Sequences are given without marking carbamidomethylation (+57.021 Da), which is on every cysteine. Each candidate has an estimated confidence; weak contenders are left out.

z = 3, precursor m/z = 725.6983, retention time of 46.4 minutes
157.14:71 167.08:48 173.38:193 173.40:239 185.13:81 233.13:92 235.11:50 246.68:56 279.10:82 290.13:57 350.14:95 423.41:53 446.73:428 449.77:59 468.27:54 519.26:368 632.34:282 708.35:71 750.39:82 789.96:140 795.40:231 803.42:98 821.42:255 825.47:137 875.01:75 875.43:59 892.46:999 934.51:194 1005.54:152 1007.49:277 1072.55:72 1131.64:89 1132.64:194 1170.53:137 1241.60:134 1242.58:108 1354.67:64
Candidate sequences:
1. ALAFGM[+15.9949]TLIAYDPYISQER (confident, 99%)
Modifications: oxidation on M6; Formula: C99H151N23O30S; Matched intensity: 70%; Source protein: D-3-phosphoglycerate dehydrogenase (serA, A0A0D8FW32); Order taken from the database: A1-L2, A3-T7, S16-R19
Ion assignments: 519.26 y4, 632.34 y5, 795.40 y6, 892.46 y7, 446.73 y7^2, 1007.49 y8, 1170.53 y9, 1241.60 y10, 1354.67 y11, 185.13 b2, 708.35 b7, 821.42 b8, 934.51 b9, 1005.54 b10, 875.43 y7-NH3, 803.42 b8-H2O, 157.14 a2, 235.11 AY internal, 279.10 YD internal, 350.14 AYD internal

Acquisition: Species of origin: Ferrimicrobium acidiphilum DSM 19497. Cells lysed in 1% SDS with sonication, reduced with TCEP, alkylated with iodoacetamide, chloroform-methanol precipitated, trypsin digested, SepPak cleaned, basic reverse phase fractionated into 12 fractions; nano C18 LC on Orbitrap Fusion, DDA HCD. Recorded for this sample: run type: fraction series; strain: DSM 19497; material: cells; fraction: basic reverse phase fraction 02. Proteins were proteolysed with trypsin. The instrument was Orbitrap Fusion, and the fragmentation method was HCD.